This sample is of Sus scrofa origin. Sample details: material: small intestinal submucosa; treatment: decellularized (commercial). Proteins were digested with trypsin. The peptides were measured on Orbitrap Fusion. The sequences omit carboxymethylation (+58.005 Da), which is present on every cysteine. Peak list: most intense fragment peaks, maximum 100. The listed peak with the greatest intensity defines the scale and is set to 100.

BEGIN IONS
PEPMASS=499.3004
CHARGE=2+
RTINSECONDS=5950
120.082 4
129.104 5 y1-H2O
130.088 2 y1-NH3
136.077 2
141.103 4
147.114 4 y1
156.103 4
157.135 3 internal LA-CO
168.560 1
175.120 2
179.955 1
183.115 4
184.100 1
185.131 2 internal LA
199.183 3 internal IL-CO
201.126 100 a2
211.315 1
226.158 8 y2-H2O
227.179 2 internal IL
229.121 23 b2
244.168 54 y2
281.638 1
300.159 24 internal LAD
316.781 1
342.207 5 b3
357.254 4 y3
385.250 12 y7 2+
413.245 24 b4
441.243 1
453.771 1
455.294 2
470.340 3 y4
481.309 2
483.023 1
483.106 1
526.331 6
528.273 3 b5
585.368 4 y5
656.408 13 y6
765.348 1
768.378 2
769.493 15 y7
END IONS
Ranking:
#1 DILADLIPK | 0.99
Modified residues: none; Elemental formula: C46H80N10O14; Error: +0.7 ppm; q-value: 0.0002